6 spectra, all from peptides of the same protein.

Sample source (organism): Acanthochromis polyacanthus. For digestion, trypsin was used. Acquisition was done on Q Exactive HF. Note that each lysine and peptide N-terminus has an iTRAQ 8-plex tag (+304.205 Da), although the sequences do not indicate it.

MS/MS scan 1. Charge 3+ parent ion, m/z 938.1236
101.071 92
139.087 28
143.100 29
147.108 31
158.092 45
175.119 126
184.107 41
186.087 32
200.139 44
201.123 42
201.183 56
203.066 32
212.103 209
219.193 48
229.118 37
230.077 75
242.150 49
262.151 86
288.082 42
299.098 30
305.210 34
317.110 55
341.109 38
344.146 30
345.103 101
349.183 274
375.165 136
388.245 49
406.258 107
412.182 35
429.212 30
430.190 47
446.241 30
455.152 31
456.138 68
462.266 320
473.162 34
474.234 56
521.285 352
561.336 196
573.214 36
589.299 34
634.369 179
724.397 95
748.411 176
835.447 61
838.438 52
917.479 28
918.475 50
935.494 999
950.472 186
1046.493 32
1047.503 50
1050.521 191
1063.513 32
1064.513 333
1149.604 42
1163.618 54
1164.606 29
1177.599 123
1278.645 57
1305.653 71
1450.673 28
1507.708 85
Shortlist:
#1 TDLNSDNLQGGDDLDPNYVLSSR - firm, 99%
Peaks accounted for: 935.494 y8, 521.285 b2, 1064.513 b7, 462.266 y4, 349.183 y3, 212.103 int. PN, 561.336 y5, 1050.521 y9, 950.472 b6, 634.369 b3, 748.411 b4, 375.165 int. PNY, 175.119 y1, 1177.599 b8, 406.258 b1, 345.103 int. GGDD, 724.397 y6, 101.071 Q immonium, 262.151 y2, 1507.708 y14, 230.077 int. DN, 1305.653 b9, 835.447 b5, 1278.645 y11, 474.234 int. PNYV, 317.110 int. NSD, 1163.618 y10, 838.438 y7, 918.475 y8-NH3, 242.150 int. LQ, 430.190 int. DLNS, 158.092 y1-NH3, 1149.604 a8, 201.123 int. LS, 288.082 int. GDD, 184.107 int. PN-CO, 229.118 int. DL, 305.210 tag ion, 203.066 int. SD, 1046.493 b7-H2O, 186.087 int. QG, 299.098 int. NSD-H2O, 344.146 int. DDL, 917.479 y8-H2O, 1450.673 y13

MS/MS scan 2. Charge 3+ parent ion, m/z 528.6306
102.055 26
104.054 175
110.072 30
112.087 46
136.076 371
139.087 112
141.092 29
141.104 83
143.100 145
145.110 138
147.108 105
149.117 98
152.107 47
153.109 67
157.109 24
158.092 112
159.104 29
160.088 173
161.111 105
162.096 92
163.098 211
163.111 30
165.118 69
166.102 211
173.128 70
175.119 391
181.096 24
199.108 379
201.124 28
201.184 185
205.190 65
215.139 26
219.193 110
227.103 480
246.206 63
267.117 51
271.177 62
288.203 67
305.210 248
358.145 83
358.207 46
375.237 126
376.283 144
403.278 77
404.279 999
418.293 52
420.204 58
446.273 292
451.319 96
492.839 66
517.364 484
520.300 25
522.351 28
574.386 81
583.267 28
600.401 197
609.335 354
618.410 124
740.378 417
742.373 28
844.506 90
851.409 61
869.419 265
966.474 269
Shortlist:
#1 VLTPEMYASLR - firm, 99%
Peaks accounted for: 404.279 b1, 517.364 b2, 227.103 int. PE, 740.378 y6, 175.119 y1, 199.108 int. TP, 136.076 Y immonium, 609.335 y5, 446.273 y4, 966.474 y8, 869.419 y7, 305.210 tag ion, 600.401 b3-H2O, 104.054 M immonium, 376.283 a1, 375.237 y3, 618.410 b3, 158.092 y1-NH3, 844.506 b5, 358.145 int. PEM, 173.128 int. SL-CO, 288.203 y2, 271.177 y2-NH3, 851.409 y7-H2O, 112.087 R-NH3 immonium, 358.207 y3-NH3, 201.124 int. SL, 102.055 E immonium, 215.139 int. LT, 157.109 y1-H2O, 181.096 int. TP-H2O

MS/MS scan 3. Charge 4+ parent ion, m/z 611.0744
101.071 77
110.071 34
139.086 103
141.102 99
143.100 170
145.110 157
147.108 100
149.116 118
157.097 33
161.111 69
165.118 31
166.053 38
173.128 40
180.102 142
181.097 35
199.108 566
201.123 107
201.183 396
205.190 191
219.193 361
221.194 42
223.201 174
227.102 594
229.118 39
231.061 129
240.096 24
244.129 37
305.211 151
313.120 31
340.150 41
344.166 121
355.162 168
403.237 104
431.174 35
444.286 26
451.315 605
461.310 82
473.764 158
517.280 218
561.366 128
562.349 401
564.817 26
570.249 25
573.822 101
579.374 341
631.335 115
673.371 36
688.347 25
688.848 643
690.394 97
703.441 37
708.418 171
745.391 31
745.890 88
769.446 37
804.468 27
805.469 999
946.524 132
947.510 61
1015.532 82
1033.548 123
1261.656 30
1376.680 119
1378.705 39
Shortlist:
#1 RLEAGDSIDDLM[+15.9949]PEQK - firm, 99%
Peaks accounted for: 805.469 y4, 688.848 b10 2+, 451.315 y1, 227.102 int. PE, 199.108 int. PE-CO, 562.349 y2-NH3, 579.374 y2, 517.280 b7 2+, 708.418 y3, 355.162 int. PEQ, 473.764 b6 2+, 305.211 tag ion, 946.524 b6, 231.061 int. DD, 561.366 y2-H2O, 1033.548 b7, 1376.680 b10, 631.335 b9 2+, 201.123 int. SI, 403.237 y4 2+, 573.822 b8 2+, 1015.532 b7-H2O, 461.310 b1, 101.071 Q immonium, 173.128 int. SI-CO, 229.118 int. ID, 703.441 b3, 431.174 int. DSID, 745.391 b11 2+, 1261.656 b9, 564.817 b8-H2O 2+

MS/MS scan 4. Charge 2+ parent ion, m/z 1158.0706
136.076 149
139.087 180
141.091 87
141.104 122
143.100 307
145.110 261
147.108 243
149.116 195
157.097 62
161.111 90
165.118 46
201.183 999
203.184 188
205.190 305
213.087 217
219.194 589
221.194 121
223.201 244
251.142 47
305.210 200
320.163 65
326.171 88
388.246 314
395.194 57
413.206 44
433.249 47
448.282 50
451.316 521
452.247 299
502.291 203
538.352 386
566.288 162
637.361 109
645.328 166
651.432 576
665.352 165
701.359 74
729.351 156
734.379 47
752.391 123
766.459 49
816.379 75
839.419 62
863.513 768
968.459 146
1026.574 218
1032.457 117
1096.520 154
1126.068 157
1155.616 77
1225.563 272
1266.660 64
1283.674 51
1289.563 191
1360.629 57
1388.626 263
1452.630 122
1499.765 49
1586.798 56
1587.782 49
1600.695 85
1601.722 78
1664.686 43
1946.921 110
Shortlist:
#1 M[+15.9949]NYSSEQEYPDLSK - firm, 99%
Peaks accounted for: 863.513 y5, 651.432 y3, 451.316 y1, 538.352 y2, 452.247 b1, 1225.563 b8-CH4SO, 1388.626 b9-CH4SO, 1026.574 y6, 502.291 b2-CH4SO, 305.210 tag ion, 1289.563 b8, 665.352 b3-CH4SO, 566.288 b2, 1126.068 precursor-CH4SO 2+, 729.351 b3, 1096.520 b7-CH4SO, 136.076 Y immonium, 968.459 b6-CH4SO, 752.391 b4-CH4SO, 1452.630 b9, 1032.457 b6, 326.171 int. PDL, 1600.695 b11-CH4SO, 1155.616 y7, 816.379 b4, 701.359 a3, 1266.660 y8-NH3, 839.419 b5-CH4SO, 1586.798 y11, 1283.674 y8, 1499.765 y10, 766.459 y4, 1664.686 b11

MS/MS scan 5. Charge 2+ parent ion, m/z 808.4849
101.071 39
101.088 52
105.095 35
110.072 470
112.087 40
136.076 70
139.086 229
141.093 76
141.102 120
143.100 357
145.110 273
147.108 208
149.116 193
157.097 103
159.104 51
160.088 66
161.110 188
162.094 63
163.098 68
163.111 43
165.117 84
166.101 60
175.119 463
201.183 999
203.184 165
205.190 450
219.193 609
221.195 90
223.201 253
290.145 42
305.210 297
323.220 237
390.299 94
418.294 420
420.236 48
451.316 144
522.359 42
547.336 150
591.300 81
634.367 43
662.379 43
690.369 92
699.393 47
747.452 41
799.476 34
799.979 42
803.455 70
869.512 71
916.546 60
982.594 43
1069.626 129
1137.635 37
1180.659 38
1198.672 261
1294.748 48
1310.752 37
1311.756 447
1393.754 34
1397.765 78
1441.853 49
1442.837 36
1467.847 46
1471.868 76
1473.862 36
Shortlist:
#1 IESLFKDR - firm, 99%
Peaks accounted for: 175.119 y1, 418.294 b1, 305.210 tag ion, 1198.672 y7, 547.336 b2, 1069.626 y6, 390.299 a1, 869.512 y4, 1441.853 b7, 982.594 y5, 634.367 b3, 290.145 y2, 799.979 precursor-NH3 2+, 747.452 b4, 112.087 R-NH3 immonium, 1180.659 y7-H2O, 799.476 precursor-H2O 2+

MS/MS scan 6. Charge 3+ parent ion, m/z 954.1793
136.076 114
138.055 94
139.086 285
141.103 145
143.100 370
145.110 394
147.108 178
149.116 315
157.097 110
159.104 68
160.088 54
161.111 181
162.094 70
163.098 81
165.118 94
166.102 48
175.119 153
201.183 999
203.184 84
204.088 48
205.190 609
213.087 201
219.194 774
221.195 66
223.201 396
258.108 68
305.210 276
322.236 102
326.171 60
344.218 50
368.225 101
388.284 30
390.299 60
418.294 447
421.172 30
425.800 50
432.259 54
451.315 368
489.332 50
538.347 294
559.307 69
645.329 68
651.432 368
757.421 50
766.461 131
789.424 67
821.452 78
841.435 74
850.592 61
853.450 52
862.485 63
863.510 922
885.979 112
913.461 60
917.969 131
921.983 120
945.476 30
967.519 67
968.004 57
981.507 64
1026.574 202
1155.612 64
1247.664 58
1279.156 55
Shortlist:
#1 LKM[+15.9949]NYSSEQEYPDLSK - firm, 99%
Peaks accounted for: 863.510 y5, 418.294 b1, 451.315 y1, 651.432 y3, 538.347 y2, 305.210 tag ion, 1026.574 y6, 917.969 b10 2+, 766.461 y4, 136.076 Y immonium, 789.424 b8 2+, 1155.612 y7, 850.592 b2, 326.171 int. PDL, 390.299 a1, 432.259 y5 2+, 853.450 b9 2+, 425.800 b2 2+, 421.172 int. QEY

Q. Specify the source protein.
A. creatine kinase (CKB, A0A3Q1GAZ8).

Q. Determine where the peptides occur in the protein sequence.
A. LKMNYSSEQEYPDLSK (10-25), MNYSSEQEYPDLSK (12-25), VLTPEMYASLR (33-43), TDLNSDNLQGGDDLDPNYVLSSR (108-130), IESLFKDR (260-267), RLEAGDSIDDLMPEQK (366-381).

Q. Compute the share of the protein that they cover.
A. 74 of 381 residues; coverage 19%.